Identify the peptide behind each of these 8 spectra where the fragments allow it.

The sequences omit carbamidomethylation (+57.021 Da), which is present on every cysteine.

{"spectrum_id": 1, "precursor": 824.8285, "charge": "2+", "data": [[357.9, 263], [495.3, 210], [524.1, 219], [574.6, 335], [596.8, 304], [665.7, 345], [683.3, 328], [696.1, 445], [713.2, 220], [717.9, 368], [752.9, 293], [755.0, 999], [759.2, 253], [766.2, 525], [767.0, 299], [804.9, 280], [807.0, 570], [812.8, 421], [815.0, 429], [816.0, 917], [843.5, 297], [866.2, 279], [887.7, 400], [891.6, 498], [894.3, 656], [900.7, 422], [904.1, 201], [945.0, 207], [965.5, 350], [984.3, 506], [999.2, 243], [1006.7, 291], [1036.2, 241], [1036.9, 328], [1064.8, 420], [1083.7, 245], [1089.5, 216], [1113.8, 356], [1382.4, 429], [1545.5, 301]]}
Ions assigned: y8 = 713.2, y9 +T[Phospho] = 894.3, y10 +A = 965.5, y11 +V = 1064.8, b11-H3PO4 = 1006.7, parent-H2O++ = 816.0
Leading candidate: STATS[Phospho]GVAT[Phospho]PAPEAASA
Probability: 30%
Runners-up: S[Phospho]TATSGVAT[Phospho]PAPEAASA - 20%; STAT[Phospho]SGVAT[Phospho]PAPEAASA - 15%; ST[Phospho]ATSGVAT[Phospho]PAPEAASA - 15%; something else - 20%
The fragments leave the site open.

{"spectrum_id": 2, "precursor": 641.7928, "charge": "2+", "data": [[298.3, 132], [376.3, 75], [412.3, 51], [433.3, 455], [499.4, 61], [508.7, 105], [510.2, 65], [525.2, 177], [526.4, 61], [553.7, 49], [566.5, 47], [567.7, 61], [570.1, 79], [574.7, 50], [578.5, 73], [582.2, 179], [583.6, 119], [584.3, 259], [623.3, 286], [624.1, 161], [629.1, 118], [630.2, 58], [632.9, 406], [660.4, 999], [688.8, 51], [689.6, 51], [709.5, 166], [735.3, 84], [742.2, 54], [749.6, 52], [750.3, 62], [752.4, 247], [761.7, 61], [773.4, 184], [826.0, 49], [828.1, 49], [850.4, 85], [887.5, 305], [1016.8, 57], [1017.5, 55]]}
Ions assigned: y3 +SNR = 376.3, y4 +G = 433.3, y7 +GGI = 660.4, y8 +I = 773.4, y9 +N = 887.5, y10++ +E = 508.7, b4 = 510.2, b5 +I = 623.3, b8 +GGI = 850.4, b3-H3PO4 = 298.3, b4-H3PO4 = 412.3, b5-H3PO4 = 525.2, b6-H3PO4 = 582.2, b8-H3PO4 = 752.4, parent-H2O++ = 632.9
Leading candidate: S[Phospho]VENIGGIGSNR
Probability: 99%

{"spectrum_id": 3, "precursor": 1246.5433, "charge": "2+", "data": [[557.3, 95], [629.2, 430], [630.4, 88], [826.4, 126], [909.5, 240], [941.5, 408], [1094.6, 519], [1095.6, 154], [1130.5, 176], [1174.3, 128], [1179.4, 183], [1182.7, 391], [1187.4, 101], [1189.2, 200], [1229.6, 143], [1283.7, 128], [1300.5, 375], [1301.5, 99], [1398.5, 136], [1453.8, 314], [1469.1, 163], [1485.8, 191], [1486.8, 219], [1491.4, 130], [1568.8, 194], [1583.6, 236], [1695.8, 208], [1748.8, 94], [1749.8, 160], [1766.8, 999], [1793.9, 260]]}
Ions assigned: y8 = 909.5, y10 +NA = 1094.6, y13 +EDD = 1453.8, y14 +D = 1568.8, b5 = 629.2, b11 = 1283.7, b12 +D = 1398.5, b14 +NA = 1583.6, b16 +PL = 1793.9, b8-H3PO4 = 826.4, b9-H3PO4 = 941.5, b12-H3PO4 = 1300.5, b14-H3PO4 = 1485.8, b16-H3PO4 = 1695.8, y10 M+1 = 1095.6, b12-H3PO4 M+1 = 1301.5, b14-H3PO4 M+1 = 1486.8
Leading candidate: RVEEDAGS[Phospho]DEDDNAPLPLVDQK
Probability: 90%

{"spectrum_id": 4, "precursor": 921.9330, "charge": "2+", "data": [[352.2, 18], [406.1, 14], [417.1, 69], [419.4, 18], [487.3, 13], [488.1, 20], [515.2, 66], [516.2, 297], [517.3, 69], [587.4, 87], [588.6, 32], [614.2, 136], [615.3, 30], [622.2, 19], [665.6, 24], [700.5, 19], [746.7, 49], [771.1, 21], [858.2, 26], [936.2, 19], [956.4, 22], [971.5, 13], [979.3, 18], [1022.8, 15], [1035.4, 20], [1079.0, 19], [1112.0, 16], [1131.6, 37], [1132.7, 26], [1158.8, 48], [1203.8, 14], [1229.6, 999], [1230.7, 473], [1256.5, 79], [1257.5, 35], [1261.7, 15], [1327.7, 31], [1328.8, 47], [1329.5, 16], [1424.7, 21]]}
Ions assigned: y5 = 587.4, y6 +L = 700.5, y11 = 1229.6, y12 +V = 1328.8, y13++ +Y = 746.7, b4 = 515.2, b5 +V = 614.2, b11 = 1256.5, b13 +PA = 1424.7, y11-H3PO4 = 1131.6, b4-H3PO4 = 417.1, b5-H3PO4 = 516.2, b5-H3PO4 M+1 = 517.3, b11 M+1 = 1257.5
Leading candidate: S[Phospho]LAYVPPS[Phospho]PALPAPFR
Probability: 99%

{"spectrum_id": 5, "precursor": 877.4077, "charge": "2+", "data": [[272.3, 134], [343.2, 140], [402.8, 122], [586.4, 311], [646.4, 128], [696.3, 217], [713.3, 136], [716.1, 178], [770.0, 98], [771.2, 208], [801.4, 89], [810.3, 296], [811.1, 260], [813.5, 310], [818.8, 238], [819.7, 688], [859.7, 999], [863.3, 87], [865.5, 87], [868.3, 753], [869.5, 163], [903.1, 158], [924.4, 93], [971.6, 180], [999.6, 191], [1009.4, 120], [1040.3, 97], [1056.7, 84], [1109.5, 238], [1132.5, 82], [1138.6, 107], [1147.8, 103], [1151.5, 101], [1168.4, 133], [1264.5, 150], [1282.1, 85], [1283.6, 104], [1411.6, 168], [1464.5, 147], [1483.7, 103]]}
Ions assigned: y3 +APR = 343.2, y6 +GGE = 586.4, y9 +GGL = 813.5, y11 +GT = 971.6, y12 +S[Phospho] = 1138.6, b13 = 1168.4, b16 +GGE = 1411.6, y2 or a3 = 272.3, b15-H2O or y14-H2O = 1264.5, parent-H2O++ = 868.3
Leading candidate: LVSATGSS[Phospho]GTGGLGGEAPR
Probability: 70%
Runners-up: LVSATGS[Phospho]SGTGGLGGEAPR - 10%; LVSATGSSGT[Phospho]GGLGGEAPR - 5%; something else - 15%
The fragments leave the site open.

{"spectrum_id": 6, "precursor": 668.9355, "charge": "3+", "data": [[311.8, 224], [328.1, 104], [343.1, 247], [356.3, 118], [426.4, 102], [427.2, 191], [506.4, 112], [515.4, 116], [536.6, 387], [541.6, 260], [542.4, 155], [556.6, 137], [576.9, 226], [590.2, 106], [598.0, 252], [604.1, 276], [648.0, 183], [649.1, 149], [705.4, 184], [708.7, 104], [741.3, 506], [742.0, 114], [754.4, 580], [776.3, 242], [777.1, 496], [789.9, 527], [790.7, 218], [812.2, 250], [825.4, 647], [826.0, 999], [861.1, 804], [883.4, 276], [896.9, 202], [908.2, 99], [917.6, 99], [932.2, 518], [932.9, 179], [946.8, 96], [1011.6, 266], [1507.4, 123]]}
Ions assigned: y3 +PAR = 343.1, y8 = 1011.6, y8++ = 506.4, y12 = 1507.4, y12++ = 754.4, y13++ +A = 789.9, y14++ +A = 825.4, y15++ +A = 861.1, y16+++ +A = 598.0, y17++ +A = 932.2, b5 = 356.3, b6 +A = 427.2, y11-H3PO4++ = 648.0, y12-H3PO4++ = 705.4, y13-H3PO4++ = 741.3, y14-H3PO4++ = 776.3, a5 = 328.1, y9++ or y10-H3PO4++ = 590.2, y15-H3PO4++ or y7-H2O = 812.2
Leading candidate: AAAAAAADDVS[Phospho]T[Phospho]DDEKPAR
Probability: 99%

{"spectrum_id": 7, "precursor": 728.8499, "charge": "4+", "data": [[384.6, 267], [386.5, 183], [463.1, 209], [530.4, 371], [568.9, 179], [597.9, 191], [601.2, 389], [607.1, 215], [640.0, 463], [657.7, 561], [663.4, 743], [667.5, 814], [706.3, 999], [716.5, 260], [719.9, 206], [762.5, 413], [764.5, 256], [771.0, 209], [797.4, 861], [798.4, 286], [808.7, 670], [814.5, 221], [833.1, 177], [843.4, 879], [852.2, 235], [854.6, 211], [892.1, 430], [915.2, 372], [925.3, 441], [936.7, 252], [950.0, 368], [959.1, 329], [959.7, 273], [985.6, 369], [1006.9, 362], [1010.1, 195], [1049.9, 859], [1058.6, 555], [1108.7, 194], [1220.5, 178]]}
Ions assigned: y6 = 530.4, y7 +A = 601.2, y8++ +S[Phospho] = 384.6, y19++ = 959.1, y22++ +GAA = 1058.6, b8 = 797.4, b9 +G = 854.6, b10 +A = 925.3, b25++ = 1220.5, y20+++ or y14++ = 663.4, y22+++ or y23-H3PO4+++ = 706.3, b8 M+1 = 798.4
Leading candidate: AVDLADLVGAAPAELT[Phospho]AASSKLS[Phospho]AGSGPGR
Probability: 15%
Runners-up: AVDLADLVGAAPAELTAAS[Phospho]SKLS[Phospho]AGSGPGR - 15%; AVDLADLVGAAPAELT[Phospho]AAS[Phospho]SKLSAGSGPGR - 15%; AVDLADLVGAAPAELTAAS[Phospho]S[Phospho]KLSAGSGPGR - 15%; something else - 40%
The fragments leave the site open.

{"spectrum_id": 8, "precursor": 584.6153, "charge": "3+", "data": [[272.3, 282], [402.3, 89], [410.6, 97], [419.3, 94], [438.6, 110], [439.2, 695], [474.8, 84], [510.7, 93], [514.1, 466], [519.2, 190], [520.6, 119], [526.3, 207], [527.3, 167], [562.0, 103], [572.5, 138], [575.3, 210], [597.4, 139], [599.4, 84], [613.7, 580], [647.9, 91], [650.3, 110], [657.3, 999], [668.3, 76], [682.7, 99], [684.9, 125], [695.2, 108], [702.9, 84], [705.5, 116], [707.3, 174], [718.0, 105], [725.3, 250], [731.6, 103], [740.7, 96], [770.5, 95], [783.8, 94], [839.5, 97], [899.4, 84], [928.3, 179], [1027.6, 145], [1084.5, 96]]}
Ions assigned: y2 +PR = 272.3, y3 +S[Phospho] = 439.2, y4 +S = 526.3, y5 +A = 597.4, y6 +A = 668.3, y7 +G = 725.3, y11++ = 519.2, y17++ = 783.8, b12 = 1027.6, b12++ = 514.1, b13 +G = 1084.5, b15++ +AA = 613.7, b16++ +S = 657.3, y6-H2O = 650.3, y7-H2O = 707.3, y10-H2O++ = 474.8, y16-H2O++ = 718.0, b18-H3PO4++ or b17++ = 740.7
Leading candidate: VSLDAASAAAAVGAASS[Phospho]PR
Probability: 95%

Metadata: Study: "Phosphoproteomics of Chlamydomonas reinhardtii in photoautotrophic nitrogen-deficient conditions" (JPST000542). Phosphopeptide-enriched digests of Chlamydomonas cells analysed by LC-MS/MS on an LTQ Orbitrap. Protease used: trypsin. Instrument | LTQ Orbitrap. The fragment scans are low resolution (about ±0.5 m/z).